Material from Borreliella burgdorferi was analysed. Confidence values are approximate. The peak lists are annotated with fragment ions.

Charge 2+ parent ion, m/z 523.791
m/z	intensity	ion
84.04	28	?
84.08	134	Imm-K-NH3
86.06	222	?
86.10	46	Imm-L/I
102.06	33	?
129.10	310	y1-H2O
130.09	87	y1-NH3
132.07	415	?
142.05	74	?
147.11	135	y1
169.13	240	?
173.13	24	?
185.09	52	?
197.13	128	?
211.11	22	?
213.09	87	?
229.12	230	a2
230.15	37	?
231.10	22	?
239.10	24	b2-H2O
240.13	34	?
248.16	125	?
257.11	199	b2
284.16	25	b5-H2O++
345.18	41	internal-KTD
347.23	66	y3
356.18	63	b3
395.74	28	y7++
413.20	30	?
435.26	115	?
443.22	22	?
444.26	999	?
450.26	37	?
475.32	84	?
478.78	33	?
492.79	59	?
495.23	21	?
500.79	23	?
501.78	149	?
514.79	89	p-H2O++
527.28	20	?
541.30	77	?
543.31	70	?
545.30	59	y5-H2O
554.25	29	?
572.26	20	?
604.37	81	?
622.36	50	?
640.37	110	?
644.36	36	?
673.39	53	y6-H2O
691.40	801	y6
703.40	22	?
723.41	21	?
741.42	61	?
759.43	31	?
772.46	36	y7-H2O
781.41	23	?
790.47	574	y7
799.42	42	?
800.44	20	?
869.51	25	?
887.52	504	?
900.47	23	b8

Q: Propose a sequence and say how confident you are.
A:
* [Acetyl]-N[Deamidated]VVKTDLSK, secure

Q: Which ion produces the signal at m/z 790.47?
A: m/z 790.47, ion y7, the last 7 residues (VKTDLSK), charge 1+.